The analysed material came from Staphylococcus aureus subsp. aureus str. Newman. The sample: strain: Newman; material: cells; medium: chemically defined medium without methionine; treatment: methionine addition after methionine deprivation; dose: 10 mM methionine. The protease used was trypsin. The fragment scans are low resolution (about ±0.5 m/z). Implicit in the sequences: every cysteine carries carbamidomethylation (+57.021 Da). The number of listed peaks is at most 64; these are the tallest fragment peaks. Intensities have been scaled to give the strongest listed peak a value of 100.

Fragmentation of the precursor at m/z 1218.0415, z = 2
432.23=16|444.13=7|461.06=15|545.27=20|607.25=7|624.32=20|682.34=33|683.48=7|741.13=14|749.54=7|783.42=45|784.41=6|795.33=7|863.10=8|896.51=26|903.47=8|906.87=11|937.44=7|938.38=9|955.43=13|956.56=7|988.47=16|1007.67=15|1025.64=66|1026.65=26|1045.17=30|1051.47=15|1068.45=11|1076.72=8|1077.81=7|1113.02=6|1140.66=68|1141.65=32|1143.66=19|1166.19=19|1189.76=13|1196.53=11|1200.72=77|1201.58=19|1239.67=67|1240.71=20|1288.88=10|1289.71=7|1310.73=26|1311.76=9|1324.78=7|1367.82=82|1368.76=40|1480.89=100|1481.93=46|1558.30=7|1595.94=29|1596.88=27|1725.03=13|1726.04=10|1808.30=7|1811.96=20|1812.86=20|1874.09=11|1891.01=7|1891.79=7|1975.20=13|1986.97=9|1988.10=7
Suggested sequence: CWNYSEDLGAVDELTHLCPR
Confidence in the match: 99%
Modifications: only the fixed ones; Molecular formula: C104H155N29O35S2; Theoretical neutral mass: 2434.0682 Da; Precursor mass error: +0.1 ppm; Explained intensity: 79%; From protein: Isoleucine--tRNA ligase (ileS, A6QG93); Protein positions: 889-908; Species: Staphylococcus aureus; Measured neutral mass: 2434.068 Da; Order taken from the database: C1-W2, C18-R20
Explained peaks: 432.23 -> y3; 545.27 -> y4; 682.34 -> y5; 783.42 -> y6; 896.51 -> y7; 1025.64 -> y8; 1140.66 -> y9; 1239.67 -> y10; 1310.73 -> y11; 1367.82 -> y12; 1480.89 -> y13; 741.13 -> y13^2; 1595.94 -> y14; 1725.03 -> y15; 863.10 -> y15^2; 1811.96 -> y16; 906.87 -> y16^2; 1975.20 -> y17; 1045.17 -> y18^2; 624.32 -> b4; 955.43 -> b7; 1068.45 -> b8; 1196.53 -> b10; 1891.01 -> b16; 1007.67 -> y8-H2O; 444.13 -> b3-NH3; 607.25 -> b4-NH3; 937.44 -> b7-H2O; 938.38 -> b7-NH3; 1051.47 -> b8-NH3; 1986.97 -> b17-NH3; 784.41 -> y6 M+1; 956.56 -> b7 M+1; 1026.65 -> y8 M+1; 1141.65 -> y9 M+1; 1240.71 -> y10 M+1; 1311.76 -> y11 M+1; 1368.76 -> y12 M+1; 1481.93 -> y13 M+1; 1596.88 -> y14 M+1; 1726.04 -> y15 M+1; 1812.86 -> y16 M+1; 1988.10 -> b17-NH3 M+1